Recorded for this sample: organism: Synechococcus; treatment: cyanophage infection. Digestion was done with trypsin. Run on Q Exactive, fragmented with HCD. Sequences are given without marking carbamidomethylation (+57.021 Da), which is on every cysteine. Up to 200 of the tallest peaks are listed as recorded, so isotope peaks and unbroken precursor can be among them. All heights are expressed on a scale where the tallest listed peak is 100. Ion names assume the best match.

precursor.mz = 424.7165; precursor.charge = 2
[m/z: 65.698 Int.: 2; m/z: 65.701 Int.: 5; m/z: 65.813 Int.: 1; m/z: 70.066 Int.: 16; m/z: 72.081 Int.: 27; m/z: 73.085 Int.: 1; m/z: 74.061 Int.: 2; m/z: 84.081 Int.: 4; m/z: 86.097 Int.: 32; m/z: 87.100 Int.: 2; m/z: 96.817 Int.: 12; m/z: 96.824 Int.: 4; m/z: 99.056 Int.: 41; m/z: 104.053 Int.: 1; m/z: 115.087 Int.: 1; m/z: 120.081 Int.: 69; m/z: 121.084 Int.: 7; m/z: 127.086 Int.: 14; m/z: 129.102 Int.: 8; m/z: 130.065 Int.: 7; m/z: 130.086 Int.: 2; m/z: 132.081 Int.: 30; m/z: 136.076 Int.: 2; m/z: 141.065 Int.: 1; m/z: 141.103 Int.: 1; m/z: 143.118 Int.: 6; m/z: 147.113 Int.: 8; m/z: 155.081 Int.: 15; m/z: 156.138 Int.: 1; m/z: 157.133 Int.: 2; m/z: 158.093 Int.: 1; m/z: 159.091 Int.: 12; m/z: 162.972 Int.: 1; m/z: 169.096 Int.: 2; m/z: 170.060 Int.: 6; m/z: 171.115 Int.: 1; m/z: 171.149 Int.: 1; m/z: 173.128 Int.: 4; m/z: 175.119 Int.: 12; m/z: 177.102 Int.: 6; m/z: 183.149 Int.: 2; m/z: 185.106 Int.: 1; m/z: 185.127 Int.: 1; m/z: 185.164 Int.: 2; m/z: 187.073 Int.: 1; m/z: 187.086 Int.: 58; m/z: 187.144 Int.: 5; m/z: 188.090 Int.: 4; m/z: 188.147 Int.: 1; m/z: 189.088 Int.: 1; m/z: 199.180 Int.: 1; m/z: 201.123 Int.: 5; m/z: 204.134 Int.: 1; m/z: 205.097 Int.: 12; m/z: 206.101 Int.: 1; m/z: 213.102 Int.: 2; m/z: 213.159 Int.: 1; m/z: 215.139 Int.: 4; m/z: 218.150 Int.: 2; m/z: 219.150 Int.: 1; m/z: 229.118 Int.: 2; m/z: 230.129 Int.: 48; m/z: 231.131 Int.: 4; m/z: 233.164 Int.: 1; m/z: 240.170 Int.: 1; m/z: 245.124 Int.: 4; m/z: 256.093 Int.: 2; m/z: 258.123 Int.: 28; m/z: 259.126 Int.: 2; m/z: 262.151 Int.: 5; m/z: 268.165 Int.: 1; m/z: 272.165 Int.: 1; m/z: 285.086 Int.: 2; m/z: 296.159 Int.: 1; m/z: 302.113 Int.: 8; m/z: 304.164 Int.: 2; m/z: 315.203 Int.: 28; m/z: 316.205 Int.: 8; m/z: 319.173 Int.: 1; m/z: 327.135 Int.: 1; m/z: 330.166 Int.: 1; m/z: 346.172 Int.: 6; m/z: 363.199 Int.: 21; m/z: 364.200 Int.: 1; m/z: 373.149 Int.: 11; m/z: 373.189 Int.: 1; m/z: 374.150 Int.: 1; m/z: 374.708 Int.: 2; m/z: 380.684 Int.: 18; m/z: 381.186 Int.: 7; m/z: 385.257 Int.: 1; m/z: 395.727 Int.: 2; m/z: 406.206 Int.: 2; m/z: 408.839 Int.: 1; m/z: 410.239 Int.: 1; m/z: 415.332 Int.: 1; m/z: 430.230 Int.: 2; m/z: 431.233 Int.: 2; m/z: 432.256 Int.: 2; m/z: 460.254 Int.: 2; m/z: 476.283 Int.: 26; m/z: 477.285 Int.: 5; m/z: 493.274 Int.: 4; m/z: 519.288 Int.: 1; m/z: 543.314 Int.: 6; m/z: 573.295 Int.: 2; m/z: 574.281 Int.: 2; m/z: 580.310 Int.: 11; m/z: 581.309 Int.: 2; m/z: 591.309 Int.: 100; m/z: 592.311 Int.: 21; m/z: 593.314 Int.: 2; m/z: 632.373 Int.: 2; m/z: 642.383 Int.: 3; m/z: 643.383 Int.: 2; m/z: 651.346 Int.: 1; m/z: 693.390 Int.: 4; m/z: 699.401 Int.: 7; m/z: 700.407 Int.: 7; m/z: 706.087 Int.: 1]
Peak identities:
  175.119 y1
  262.151 y2
  363.199 y3
  476.283 y4
  591.309 y5
  296.159 y5^2
  258.123 b2
  373.149 b3
  158.093 y1-17
  245.124 y2-17
  346.172 y3-17
  573.295 y5-18
  574.281 y5-17
  380.684 y6-17^2
  230.129 a2
  330.166 int DIT
  74.061 imm. T
  86.097 imm. L/I
  159.091 imm. W
  87.100 imm. L/I 13C
  231.131 a2 13C
  259.126 b2 13C
  364.200 y3 13C
  374.150 b3 13C
  381.186 y6-17^2 13C
  477.285 y4 13C
  592.311 y5 13C
  593.314 y5 13C2
Peptide matches:
#1 AWDITSR	very strong
Mods: none
Elemental formula: C37H57N11O12
Mass error: -0.4 ppm
Matched intensity: 41%
Observed mass: 847.418 Da
Order taken from the database: A1-W2